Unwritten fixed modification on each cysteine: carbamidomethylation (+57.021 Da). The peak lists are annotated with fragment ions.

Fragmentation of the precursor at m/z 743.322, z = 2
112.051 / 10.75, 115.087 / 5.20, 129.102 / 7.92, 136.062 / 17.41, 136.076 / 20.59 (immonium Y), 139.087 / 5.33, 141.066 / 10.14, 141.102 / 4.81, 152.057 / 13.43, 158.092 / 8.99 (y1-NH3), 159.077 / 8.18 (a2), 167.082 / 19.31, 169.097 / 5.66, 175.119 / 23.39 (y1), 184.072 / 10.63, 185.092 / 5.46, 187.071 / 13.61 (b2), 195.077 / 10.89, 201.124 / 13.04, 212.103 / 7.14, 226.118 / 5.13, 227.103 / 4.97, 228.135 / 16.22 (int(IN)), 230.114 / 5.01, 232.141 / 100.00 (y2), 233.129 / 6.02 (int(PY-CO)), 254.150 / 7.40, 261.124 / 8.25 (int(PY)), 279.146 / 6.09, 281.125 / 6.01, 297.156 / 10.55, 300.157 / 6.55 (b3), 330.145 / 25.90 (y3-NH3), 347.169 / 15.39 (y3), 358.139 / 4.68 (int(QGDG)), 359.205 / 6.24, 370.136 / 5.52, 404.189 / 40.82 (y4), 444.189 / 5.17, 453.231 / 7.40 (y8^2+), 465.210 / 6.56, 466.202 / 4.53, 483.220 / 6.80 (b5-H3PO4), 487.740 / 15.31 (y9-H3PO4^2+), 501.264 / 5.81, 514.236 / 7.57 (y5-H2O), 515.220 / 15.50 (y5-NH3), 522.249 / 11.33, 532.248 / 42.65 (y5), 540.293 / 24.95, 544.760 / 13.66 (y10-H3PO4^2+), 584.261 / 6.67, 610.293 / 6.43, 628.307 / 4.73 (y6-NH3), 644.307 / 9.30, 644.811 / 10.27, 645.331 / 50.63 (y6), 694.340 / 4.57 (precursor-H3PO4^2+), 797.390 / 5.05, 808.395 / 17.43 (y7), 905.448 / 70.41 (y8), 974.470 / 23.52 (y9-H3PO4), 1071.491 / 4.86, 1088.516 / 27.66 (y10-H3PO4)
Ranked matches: {"ADINS(+79.97)PYLQGDGR": "confident"}
Mods: phosphorylation on S5; Molecular formula: C59H93N18O25P; Protein: Glucan synthesis regulatory protein (cot-2, P38678); Species: Neurospora crassa

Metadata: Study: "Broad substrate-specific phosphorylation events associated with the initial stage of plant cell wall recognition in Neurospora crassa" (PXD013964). In terms of species, the sample is from Neurospora crassa. Enzyme: trypsin. The instrument in this experiment was Q Exactive.